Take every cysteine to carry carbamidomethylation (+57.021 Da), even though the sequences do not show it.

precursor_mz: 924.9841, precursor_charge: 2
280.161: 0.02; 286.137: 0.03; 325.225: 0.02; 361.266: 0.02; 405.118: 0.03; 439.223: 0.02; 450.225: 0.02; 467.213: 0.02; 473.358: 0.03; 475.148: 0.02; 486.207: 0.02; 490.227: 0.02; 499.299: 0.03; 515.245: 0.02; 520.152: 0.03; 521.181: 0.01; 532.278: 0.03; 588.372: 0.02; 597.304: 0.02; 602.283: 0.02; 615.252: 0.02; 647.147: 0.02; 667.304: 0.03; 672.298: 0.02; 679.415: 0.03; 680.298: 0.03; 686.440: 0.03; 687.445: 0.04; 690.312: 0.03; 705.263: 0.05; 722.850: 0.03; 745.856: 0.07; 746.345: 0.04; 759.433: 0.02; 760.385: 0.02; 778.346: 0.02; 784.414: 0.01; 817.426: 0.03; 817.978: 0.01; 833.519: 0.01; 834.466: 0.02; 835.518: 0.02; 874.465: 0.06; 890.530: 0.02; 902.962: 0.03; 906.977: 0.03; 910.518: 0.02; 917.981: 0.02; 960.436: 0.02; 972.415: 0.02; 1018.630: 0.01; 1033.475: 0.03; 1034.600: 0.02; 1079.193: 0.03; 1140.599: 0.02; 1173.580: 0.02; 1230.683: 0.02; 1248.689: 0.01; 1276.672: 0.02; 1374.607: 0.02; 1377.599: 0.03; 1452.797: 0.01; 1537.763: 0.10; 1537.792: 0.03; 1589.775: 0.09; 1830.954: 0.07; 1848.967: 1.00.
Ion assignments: 680.298 -> b13-H2O^2+; 686.440 -> y6; 745.856 -> b14^2+; 760.385 -> y14-H2O^2+; 817.426 -> y15-NH3^2+; 833.519 -> y7; 874.465 -> y16^2+; 890.530 -> y8; 1018.630 -> y9; 1230.683 -> y11-H2O; 1248.689 -> y11; 1377.599 -> b13; 1537.763 -> y14; 1589.775 -> b15; 1848.967 -> parent
Best hit: TPISSDDDKGFVDLVIK, probability 0.99
Mods: none
Formula: C82H133N19O29
Calculated mass: 1847.9517 Da
Precursor mass error: +1.1 ppm
Share of listed intensity explained: 55%
Bonds covered: 10 of 16
Protein: NADH-cytochrome b5 reductase 3 (CYB5R3, P00387)
Neutral mass: 1847.954 Da
Order taken from the database: P2-I3, S4-D6, V12-D13, I16-K17

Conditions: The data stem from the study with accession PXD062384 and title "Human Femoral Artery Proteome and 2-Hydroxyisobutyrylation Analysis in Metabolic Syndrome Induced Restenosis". The sample material stems from Homo sapiens. The sample was digested using trypsin. Acquisition instrument: timsTOF Pro. The peak lists were processed by MaxQuant, which moves fragments of known charge to their 1+ m/z.